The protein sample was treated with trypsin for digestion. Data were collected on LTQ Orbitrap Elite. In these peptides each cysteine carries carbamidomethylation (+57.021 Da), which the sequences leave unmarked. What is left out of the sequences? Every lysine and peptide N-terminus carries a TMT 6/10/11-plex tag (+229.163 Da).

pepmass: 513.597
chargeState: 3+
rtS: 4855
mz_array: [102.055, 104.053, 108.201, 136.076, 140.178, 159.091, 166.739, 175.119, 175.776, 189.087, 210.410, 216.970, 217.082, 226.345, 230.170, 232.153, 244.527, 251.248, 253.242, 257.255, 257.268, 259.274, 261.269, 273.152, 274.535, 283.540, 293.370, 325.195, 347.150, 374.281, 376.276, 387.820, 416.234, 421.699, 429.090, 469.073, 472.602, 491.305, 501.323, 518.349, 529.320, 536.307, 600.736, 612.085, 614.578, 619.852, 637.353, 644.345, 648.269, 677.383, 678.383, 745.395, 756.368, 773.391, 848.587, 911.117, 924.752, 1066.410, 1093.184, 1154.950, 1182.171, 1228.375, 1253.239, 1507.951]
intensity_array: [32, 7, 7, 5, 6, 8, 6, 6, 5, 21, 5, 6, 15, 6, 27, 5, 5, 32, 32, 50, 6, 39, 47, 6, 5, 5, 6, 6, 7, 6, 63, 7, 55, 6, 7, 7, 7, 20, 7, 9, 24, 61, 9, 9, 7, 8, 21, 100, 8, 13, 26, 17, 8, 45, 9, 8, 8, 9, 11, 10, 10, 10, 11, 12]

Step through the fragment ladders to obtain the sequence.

Converting the precursor at m/z 513.597 (3+) to neutral mass gives 1537.769 Da.

y ions, from the C-terminus, starting at water plus a proton (19.018):
y1 376.276: +357.258 = K(+229.16)
y2 536.307: +160.031 = C(+57.02)
y3 637.353: +101.046 = T
Difference between MH+ and the last y ion: 901.42 = a gap of unknown composition

In the b series, reading runs from the N-terminus and begins at a proton (1.007):
b(n) 416.234: +415.227 = a gap (could be W, or A + D, or E + G, after taking off the terminal +229.16, in either order)
b(n) 529.320: +113.086 = L/I
b(n) 644.345: +115.025 = D
b(n) 773.391: +129.046 = E

Joining the ladders at b 773.391 and y 637.353: 129.04 = E

So far the sequence reads {415.227}LDEETCK, with masses in place of the unread parts. L is written for L/I.

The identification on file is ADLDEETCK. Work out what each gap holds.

415.227: (tmt)-AD, 415.227 by calculation
Whole peptide: calculated 1537.770 Da, measured 1537.769.

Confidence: high
Peak labels: 102.055 E immonium, 230.170 intact tag, 376.276 y1, 416.234 b2, 501.323 a3, 529.320 b3, 536.307 y2, 637.353 y3, 644.345 b4, 745.395 a5, 773.391 b5